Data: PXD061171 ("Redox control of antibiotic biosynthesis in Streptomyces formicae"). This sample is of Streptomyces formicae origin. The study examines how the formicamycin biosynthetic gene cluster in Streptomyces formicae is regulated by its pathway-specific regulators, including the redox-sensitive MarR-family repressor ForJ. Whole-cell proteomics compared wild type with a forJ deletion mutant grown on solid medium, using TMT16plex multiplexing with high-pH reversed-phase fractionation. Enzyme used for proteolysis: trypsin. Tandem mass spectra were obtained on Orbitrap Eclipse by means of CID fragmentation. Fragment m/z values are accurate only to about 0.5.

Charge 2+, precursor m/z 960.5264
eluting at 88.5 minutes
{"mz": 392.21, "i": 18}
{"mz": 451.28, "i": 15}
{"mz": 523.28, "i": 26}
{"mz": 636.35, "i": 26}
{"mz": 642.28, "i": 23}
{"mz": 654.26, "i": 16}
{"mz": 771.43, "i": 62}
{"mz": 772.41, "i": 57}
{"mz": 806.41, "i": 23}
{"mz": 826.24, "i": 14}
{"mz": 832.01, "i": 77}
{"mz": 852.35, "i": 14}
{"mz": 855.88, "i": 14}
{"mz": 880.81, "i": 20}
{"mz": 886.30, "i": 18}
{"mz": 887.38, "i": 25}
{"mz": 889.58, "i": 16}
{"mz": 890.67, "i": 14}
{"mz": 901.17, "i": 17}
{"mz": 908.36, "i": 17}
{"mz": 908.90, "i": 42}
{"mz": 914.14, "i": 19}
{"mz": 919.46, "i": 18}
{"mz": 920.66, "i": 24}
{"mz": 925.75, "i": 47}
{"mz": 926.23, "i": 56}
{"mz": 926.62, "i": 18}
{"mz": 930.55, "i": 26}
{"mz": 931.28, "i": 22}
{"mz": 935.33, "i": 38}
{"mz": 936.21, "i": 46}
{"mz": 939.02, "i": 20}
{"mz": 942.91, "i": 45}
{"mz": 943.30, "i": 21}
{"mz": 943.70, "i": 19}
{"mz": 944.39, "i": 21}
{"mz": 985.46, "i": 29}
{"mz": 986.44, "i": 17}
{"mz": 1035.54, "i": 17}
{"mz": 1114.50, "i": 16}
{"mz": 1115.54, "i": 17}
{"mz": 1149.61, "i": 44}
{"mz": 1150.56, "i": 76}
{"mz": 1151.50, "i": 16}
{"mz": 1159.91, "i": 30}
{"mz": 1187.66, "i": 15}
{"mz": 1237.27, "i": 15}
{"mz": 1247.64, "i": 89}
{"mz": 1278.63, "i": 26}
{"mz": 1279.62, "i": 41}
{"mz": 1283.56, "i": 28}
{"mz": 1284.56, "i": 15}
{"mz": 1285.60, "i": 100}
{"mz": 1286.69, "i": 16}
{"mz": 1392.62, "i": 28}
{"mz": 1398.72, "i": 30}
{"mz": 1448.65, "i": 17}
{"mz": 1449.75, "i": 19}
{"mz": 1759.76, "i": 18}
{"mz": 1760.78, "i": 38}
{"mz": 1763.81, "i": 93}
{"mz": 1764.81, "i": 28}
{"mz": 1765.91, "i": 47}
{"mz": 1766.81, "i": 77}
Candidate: [TMTpro]-SMLGLEVDEIGPSLR 90%
PTMs: a TMTpro tag on the N-terminus | Formula: C77[13C]7H143N19[15N]2O27S | Theoretical neutral mass: 1919.0359 Da | Matched intensity: 20% | Backbone bonds with an ion: 9 of 14 | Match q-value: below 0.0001 | Protein match: Single-stranded DNA-binding protein (KY5_2580, A0A291Q7S6) | Observed mass: 1919.038 Da
Assignments: b1 392.21, b2 523.28, b3 636.35, y6 642.28, y7 771.43, b5 806.41, y8 886.30, b6 935.33, y9 985.46, y9 M+1 986.44, y10 1114.50, b8 1149.61, b9 1278.63, b11 1448.65, b11 M+1 1449.75